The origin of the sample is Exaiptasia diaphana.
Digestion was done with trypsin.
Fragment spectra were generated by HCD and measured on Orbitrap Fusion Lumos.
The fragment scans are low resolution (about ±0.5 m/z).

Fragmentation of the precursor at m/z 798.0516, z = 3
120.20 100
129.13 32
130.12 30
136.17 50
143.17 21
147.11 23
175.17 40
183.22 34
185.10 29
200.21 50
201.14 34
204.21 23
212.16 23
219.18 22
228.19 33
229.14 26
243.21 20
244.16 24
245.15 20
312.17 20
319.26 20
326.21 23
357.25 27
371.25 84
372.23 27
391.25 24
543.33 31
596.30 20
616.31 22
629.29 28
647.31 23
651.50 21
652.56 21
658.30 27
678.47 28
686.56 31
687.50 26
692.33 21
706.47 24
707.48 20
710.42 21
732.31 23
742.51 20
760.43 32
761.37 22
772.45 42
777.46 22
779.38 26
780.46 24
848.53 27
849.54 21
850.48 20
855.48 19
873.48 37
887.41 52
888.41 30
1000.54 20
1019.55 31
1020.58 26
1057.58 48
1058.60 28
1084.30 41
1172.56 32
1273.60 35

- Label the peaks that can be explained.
  - Imm-F, 120.20
- y1, 175.17
- b3, 319.26
- y3, 371.25
- y3 iso1, 372.23
- y5, 543.33
- b6-H2O, 629.29
- b6, 647.31
- y6, 658.30
- b7 or y14 2+, 760.43
- y7, 772.45
- b8-H2O, 855.48
- b8 or y16 2+, 873.48
- y8, 887.41
- y8 iso1, 888.41
- y9, 1000.54
- y10, 1057.58
- y10 iso1, 1058.60
- y11, 1172.56
- y12, 1273.60

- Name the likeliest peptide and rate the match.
  TGC[Carbamidomethyl]QSIIIFVTDGLDNDGDPVR - confident, 99%

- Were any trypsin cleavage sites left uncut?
  Zero missed sites.

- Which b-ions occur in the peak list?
  b3 and b6.

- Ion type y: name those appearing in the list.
  y1, y3, y5, y6, y7, y8, y9, y10, y11 and y12.

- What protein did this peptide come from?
  VWFA domain-containing protein (A0A913YF47), residues 352 to 373.